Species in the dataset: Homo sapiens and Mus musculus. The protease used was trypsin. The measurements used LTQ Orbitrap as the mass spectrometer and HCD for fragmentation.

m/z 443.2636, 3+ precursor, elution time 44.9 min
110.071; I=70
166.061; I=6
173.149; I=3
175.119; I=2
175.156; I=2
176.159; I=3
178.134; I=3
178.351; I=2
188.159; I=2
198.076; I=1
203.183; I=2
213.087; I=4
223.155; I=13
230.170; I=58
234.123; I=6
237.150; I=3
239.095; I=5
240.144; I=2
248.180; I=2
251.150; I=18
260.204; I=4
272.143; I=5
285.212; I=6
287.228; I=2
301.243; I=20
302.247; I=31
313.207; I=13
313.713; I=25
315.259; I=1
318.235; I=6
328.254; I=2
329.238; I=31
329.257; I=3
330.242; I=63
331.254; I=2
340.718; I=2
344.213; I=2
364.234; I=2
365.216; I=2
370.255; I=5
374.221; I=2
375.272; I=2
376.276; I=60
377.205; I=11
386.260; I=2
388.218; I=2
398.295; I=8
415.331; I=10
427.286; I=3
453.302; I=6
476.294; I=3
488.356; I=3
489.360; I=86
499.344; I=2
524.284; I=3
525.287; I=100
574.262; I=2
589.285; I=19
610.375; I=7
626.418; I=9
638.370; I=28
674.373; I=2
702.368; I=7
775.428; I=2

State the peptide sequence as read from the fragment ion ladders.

The precursor m/z of 443.2636 at charge 3+ translates to a neutral mass of 1326.769 Da.

y ions in order from the C-terminus, measured from water plus a proton (19.018):
y1 376.276: +357.258 = K(+229.16)
y2 489.360: +113.084 = L/I
y3 626.418: +137.058 = H
The gap from the last y ion to the whole peptide (MH+) is 701.36, which corresponds to an unassigned stretch

b series read N-terminus first; origin at a proton (1.007):
b1 377.205: +376.198 = M(+15.99) with the terminal +229.16
b3 589.285: +212.080 = maybe D + P; order not shown
b4 702.368: +113.083 = L/I
From: last b ion; to: whole peptide (MH+ - H2O); difference: 607.40 = an unassigned stretch

These singly charged ions give only part of the sequence: (+229.16)-M(+15.99)<212.080>LHLK(+229.16). Any L could be I.

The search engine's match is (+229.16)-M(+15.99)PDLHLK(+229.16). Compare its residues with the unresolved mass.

- PD: calculated 212.080, observed 212.080
Whole peptide: calculated 1326.774 Da, measured 1326.769.

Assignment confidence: 99%
Fragment assignments: 110.07 is H immonium, 230.17 is tag ion, 313.71 is y3^2, 364.23 is int LHL, 370.26 is y4^2, 376.28 is y1, 377.21 is b1, 476.29 is y6^2, 489.36 is y2, 525.29 is b3-CH4SO, 589.29 is b3, 626.42 is y3, 638.37 is b4-CH4SO, 674.37 is a4, 702.37 is b4, 775.43 is b5-CH4SO